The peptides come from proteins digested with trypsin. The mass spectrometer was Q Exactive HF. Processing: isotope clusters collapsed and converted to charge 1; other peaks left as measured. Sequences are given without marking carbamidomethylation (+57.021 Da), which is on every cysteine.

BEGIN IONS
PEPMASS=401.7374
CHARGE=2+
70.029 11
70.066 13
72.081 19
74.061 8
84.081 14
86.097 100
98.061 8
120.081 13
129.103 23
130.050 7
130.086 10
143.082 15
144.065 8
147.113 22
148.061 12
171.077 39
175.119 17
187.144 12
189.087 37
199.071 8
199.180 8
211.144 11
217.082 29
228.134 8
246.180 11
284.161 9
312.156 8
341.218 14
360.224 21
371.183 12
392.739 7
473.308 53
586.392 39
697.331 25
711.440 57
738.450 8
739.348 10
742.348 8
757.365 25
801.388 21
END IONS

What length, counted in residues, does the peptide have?
7 residues long.

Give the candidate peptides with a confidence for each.
DTLINVK, 0.99

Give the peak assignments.
147.113,y1
246.180,y2
360.224,y3
473.308,y4
586.392,y5
217.082,b2
129.103,y1-H2O
130.086,y1-NH3
199.071,b2-H2O
312.156,b3-H2O
189.087,a2
228.134,internal IN
341.218,internal LIN
72.081,imm V
74.061,imm T
84.081,imm K-NH3
86.097,imm L/I

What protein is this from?
Acetyl-CoA carboxylase 1 (ACC1, Q38970), residues 1542 to 1548; the same sequence is also encoded elsewhere (other genes: 3).

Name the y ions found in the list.
y1, y2, y3, y4 and y5.